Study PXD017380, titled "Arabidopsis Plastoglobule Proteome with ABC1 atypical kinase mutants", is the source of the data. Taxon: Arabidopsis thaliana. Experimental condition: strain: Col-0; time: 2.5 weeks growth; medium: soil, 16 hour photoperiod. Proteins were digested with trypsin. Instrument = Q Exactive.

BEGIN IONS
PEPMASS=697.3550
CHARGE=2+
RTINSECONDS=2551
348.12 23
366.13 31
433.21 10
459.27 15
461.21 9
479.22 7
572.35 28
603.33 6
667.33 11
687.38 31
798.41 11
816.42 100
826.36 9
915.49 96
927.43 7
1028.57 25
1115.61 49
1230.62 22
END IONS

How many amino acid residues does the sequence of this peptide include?
Residues: 12.

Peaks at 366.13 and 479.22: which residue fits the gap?
Gap: 113.09 | Match: leucine or isoleucine (L/I) | Residue mass: 113.08

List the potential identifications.
YDSLVEDILGNR
Match probability: 0.99

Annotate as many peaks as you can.
348.12: b3-18, 366.13: b3, 459.27: y4, 461.21: b4-18, 479.22: b4, 572.35: y5, 687.38: y6, 798.41: y7-18, 816.42: y7, 915.49: y8, 1028.57: y9, 1115.61: y10, 1230.62: y11

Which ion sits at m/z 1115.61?
m/z: 1115.61 | Ion: y10 | Description: the last 10 residues (SLVEDILGNR), charge 1+

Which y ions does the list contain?
y4, y5, y6, y7, y8, y9, y10 and y11.

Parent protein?
Nuclear pore complex protein NUP205 (NUP205, F4KBW6), residues 1114 to 1125 (shared; other genes: 5).